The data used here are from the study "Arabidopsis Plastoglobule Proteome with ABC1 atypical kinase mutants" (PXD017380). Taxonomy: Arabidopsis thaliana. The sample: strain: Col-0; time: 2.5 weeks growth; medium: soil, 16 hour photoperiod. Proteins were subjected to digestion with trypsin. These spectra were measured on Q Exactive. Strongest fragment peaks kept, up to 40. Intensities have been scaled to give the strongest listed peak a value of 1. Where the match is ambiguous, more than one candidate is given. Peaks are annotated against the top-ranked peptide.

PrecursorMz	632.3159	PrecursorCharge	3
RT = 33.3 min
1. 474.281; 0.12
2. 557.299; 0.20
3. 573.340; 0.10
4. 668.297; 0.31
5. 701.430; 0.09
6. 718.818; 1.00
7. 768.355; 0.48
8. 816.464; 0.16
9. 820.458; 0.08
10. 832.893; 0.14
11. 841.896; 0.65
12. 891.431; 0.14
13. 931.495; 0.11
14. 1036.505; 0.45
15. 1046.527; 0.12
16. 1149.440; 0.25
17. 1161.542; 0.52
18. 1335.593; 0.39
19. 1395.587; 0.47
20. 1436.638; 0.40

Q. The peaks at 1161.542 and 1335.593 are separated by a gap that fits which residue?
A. Observed 174.051, residue mass 174.046, matched to cysteine (C) with propionamide.

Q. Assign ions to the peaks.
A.
y5: 573.340
y11++: 668.297
y6: 701.430
y12++: 718.818
y13++: 768.355
y7: 816.464
y14-H2O++: 832.893
y14++: 841.896
y15++: 891.431
y8: 931.495
y9: 1046.527
y10: 1161.542
y11: 1335.593
y12: 1436.638

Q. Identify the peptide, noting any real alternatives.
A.
* IVFVTC(+71.04)DDDDKVADIR (prob. 0.90)

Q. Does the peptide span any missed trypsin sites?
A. 1 altogether: after K11.

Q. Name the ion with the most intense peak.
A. At m/z 718.818: y12++, corresponding to the last 12 residues (TCDDDDKVADIR), charge 2+.